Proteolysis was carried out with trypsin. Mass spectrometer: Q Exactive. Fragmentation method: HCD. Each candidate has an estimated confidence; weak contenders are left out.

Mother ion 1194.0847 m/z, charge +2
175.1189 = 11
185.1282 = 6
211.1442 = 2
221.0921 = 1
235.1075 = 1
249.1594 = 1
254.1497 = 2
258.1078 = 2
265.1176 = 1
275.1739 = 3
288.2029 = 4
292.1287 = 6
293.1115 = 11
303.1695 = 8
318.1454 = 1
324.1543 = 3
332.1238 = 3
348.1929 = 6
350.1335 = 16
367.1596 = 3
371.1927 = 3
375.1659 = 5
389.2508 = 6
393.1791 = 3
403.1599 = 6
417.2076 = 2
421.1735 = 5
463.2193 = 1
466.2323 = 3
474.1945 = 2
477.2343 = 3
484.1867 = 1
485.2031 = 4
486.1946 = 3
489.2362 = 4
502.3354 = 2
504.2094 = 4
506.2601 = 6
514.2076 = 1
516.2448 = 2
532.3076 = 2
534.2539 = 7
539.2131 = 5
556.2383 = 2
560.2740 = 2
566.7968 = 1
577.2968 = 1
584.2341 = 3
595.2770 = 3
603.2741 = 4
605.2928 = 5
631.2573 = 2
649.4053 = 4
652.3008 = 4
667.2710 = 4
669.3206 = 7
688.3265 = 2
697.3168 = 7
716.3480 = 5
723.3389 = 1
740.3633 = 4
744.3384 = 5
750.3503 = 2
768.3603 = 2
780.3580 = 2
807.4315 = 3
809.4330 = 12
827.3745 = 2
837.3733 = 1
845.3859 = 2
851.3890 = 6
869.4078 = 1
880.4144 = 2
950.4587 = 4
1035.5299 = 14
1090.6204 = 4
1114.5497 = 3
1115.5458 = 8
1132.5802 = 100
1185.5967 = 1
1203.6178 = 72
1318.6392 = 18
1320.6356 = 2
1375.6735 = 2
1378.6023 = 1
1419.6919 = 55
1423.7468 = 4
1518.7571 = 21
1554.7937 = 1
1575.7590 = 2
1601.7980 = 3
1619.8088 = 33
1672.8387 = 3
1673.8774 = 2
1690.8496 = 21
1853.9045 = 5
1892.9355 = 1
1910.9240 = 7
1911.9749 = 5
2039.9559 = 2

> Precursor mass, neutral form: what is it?
The m/z less the proton mass (1.00728), all multiplied by 2, is 2386.155 Da.

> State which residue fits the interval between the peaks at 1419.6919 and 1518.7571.
A gap of 99.0652 fits valine (V), residue mass 99.0684.

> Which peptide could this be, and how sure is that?
ALYEGYATVTDAPPEC[Carbamidomethyl]FLTLR (confident)

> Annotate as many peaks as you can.
175.1189 is y1 | 185.1282 is b2 | 221.0921 is GY internal | 235.1075 is YA internal | 265.1176 is YE-CO internal | 288.2029 is y2 | 292.1287 is GYA internal | 293.1115 is YE internal | 324.1543 is PPE internal | 332.1238 is YEG-H2O internal | 348.1929 is b3 | 350.1335 is YEG internal | 389.2508 is y3 | 393.1791 is GYAT internal | 421.1735 is EGYA internal | 463.2193 is LYEG internal | 477.2343 is b4 | 484.1867 is PPEC[Carbamidomethyl] internal | 502.3354 is y4 | 506.2601 is a5 | 516.2448 is b5-H2O | 534.2539 is b5 | 631.2573 is PPEC[Carbamidomethyl]F internal | 649.4053 is y5 | 669.3206 is a6 | 697.3168 is b6 | 740.3633 is a7 | 744.3384 is PPEC[Carbamidomethyl]FL internal | 750.3503 is b7-H2O | 768.3603 is b7 | 809.4330 is y6 | 851.3890 is b8-H2O | 869.4078 is b8 | 950.4587 is b9-H2O | 1035.5299 is y8 | 1115.5458 is y9-NH3 | 1132.5802 is y9 | 1185.5967 is y10-H2O | 1203.6178 is y10 | 1318.6392 is y11 | 1419.6919 is y12 | 1518.7571 is y13 | 1601.7980 is y14-H2O | 1619.8088 is y14 | 1672.8387 is y15-H2O | 1690.8496 is y15 | 1853.9045 is y16 | 1892.9355 is y17-H2O | 1910.9240 is y17 | 2039.9559 is y18